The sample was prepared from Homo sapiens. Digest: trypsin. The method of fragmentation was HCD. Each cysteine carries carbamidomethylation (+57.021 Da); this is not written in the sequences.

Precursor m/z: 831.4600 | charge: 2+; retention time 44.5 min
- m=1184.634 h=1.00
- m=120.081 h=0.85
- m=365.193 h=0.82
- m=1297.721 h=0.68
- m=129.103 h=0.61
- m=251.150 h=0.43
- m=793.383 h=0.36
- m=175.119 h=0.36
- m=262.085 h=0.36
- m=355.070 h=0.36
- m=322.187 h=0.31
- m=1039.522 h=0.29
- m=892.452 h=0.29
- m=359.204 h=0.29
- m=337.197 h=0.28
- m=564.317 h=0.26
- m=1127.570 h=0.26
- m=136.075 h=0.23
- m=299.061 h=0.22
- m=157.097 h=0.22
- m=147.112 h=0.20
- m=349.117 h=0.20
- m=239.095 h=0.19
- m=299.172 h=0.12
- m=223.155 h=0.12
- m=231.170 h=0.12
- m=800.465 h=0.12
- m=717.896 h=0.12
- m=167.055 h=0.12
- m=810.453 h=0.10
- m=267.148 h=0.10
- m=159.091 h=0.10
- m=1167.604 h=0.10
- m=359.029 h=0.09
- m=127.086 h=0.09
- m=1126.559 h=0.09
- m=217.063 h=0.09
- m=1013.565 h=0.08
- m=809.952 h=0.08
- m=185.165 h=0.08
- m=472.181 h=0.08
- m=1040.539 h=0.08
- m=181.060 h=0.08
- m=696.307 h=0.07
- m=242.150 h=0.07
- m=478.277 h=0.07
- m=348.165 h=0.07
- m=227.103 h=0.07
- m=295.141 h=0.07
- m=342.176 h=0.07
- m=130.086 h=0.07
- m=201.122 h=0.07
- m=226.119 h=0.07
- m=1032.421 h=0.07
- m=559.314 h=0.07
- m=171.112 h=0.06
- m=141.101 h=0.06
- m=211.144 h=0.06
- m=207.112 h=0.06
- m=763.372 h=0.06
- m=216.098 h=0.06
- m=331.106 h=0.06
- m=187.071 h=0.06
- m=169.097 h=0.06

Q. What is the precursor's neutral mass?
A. By the relation M = (m/z − 1.00728) × 2, M is 1660.905 Da.

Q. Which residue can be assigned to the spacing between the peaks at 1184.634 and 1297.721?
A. The peaks are 113.087 apart, matching leucine or isoleucine (L/I) with residue mass 113.084.

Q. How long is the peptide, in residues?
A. A total of 15 residues.

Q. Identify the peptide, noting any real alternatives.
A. (carb)-ALHLGNNVLQSLPSR
Match confidence: confident

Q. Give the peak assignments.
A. 1184.634: y11, 365.193: b3, 1297.721: y12, 175.119: y1, 359.204: y3, 337.197: a3, 564.317: y10(2+), 800.465: y7, 717.896: y13(2+), 1167.604: y11-NH3, 1013.565: y9, 478.277: b4, 342.176: y3-NH3, 559.314: y5, 763.372: b7

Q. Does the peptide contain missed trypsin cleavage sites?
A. No site was missed.

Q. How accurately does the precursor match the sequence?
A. Theoretical m/z = 831.4577, thus error = +2.7 ppm.

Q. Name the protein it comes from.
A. Volume-regulated anion channel subunit LRRC8A (LRRC8A, Q8IWT6), residues 735 to 749.

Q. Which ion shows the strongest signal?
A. m/z 1184.634 is identified as y11, representing the last 11 residues (GNNVLQSLPSR), charge 1+.